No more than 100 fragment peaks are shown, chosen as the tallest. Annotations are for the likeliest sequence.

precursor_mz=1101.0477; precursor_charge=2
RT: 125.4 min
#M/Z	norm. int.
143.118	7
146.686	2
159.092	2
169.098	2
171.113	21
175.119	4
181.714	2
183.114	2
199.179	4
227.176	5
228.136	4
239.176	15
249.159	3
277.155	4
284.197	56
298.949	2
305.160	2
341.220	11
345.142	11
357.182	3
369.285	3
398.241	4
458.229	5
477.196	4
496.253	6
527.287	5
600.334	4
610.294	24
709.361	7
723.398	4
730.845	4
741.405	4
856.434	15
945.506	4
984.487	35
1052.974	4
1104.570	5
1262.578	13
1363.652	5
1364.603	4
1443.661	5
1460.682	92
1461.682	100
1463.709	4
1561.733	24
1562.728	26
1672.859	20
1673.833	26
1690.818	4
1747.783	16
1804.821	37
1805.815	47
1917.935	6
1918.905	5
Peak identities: y1 +R at 175.119, y4 +GTY at 496.253, y5 +N at 610.294, y6 +V at 709.361, y7 +F at 856.434, y8 +Q at 984.487, y10 +YD at 1262.578, y12 +PT at 1460.682, y12++ at 730.845, y13 +T at 1561.733, y15 +GE at 1747.783, y16 +G at 1804.821, b2 +GI at 171.113, b3 +L at 284.197, b8 at 741.405, y12-NH3 at 1443.661, b8-H2O at 723.398, a2 at 143.118, IL-CO internal at 199.179, IL internal at 227.176, LGG internal at 228.136, LLGG internal at 341.220, GGET internal at 345.142, PTYD internal at 477.196, y12 isotope at 1461.682, y13 isotope at 1562.728, y16 isotope at 1805.815
Best match: GILLGGETPTYDQFVNGTYR (firm, 99%)
Molecular formula: C99H149N25O32
Monoisotopic mass: 2200.0800 Da
Share of listed intensity explained: 80%
Bonds covered: 13 of 19
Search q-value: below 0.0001
Protein's organism: Bdellovibrio bacteriovorus
Neutral mass: 2200.081 Da

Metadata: Sample details: organism: Bdellovibrio bacteriovorus; material: cells; extract: whole cell extract; method: Q Exactive, HCD, 120 min gradient. Proteins were cut into peptides with trypsin. The method of fragmentation was HCD.